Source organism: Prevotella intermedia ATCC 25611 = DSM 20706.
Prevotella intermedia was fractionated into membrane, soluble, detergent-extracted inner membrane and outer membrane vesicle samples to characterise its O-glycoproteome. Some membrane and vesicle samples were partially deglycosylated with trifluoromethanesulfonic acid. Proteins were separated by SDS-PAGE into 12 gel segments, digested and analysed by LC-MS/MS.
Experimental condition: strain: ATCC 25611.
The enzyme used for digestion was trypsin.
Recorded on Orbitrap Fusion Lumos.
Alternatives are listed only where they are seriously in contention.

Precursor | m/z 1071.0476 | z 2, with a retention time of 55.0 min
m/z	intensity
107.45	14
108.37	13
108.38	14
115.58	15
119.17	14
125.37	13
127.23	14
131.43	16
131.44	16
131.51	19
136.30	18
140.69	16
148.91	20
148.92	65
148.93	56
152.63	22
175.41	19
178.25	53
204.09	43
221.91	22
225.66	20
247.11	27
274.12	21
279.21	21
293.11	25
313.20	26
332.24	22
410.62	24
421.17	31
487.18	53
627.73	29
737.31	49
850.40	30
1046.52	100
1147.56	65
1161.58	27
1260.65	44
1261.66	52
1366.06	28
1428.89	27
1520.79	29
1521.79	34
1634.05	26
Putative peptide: QYETVFILTPVLSDEQMK [90%]
Modified residues: none; Elemental formula: C97H153N21O31S; Calculated mass: 2140.0762 Da; Error: +2.1 ppm; Share of listed intensity explained: 35%; Cleavages seen: 7 of 17; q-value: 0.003; Precursor neutral mass: 2140.081 Da; Stretches of unproven order: Q1-E3, T4-V5, F6-I7, P10-V11, S13-K18
Peak labels:
* 737.31 = y6
* 850.40 = y7 +L
* 1046.52 = y9 +PV
* 1147.56 = y10 +T
* 1260.65 = y11 +L
* 1520.79 = y13 +FI
* 421.17 = b3 +QYE
* 274.12 = b2-H2O
* 1261.66 = y11 isotope
* 1521.79 = y13 isotope